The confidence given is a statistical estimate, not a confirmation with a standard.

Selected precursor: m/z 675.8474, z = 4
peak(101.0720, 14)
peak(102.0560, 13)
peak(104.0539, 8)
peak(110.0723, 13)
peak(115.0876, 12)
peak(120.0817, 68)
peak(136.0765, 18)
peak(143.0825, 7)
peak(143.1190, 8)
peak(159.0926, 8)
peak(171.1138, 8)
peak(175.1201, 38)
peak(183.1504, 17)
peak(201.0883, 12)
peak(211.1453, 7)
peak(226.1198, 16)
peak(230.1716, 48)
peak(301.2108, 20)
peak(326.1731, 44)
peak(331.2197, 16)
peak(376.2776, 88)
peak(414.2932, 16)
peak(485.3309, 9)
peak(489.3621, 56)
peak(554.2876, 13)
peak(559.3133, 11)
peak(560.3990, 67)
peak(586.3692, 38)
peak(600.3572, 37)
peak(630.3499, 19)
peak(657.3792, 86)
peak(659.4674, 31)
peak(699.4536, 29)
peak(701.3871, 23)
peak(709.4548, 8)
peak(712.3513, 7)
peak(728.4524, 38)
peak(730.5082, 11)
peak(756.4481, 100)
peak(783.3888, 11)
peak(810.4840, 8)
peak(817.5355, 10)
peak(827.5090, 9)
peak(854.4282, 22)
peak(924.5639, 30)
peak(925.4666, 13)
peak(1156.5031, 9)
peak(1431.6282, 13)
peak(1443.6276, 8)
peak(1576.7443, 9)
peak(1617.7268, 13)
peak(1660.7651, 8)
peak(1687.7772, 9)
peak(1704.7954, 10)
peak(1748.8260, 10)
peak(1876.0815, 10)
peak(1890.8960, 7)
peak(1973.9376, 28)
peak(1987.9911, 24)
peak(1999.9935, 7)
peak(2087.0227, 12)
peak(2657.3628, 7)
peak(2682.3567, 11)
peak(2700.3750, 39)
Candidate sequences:
#1 [TMT6plex]-TPMAAFQGEFASVTAPQLGAVAIR with a calcium ion in place of two protons (+37.947 Da) (unlocalised): 40%
Observed mass: 2699.360 Da
Annotated peaks:
mz,ion
120.0817,F immonium
230.1716,intact tag
2700.3750,p
175.1201,y1
586.3692,y6
924.5639,y9
699.4536,y7
701.3871,b5
854.4282,y17-17^2
630.3499,b4
331.2197,b1
101.0720,Q immonium
559.3133,b3
827.5090,y8
1687.7772,b14-18
810.4840,y8-17
104.0539,M immonium
1999.9935,y19

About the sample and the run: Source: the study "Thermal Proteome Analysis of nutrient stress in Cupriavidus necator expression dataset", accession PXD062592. The biological material was derived from Cupriavidus necator H16. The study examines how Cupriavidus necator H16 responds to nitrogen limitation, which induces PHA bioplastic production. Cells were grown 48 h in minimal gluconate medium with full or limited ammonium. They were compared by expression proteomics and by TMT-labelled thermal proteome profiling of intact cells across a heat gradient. Sample details: strain: H16; material: cells. Proteolytic enzyme: trypsin. Measured on Q Exactive. Fragment m/z values are singly charged equivalents where a charge could be assigned, and as recorded otherwise.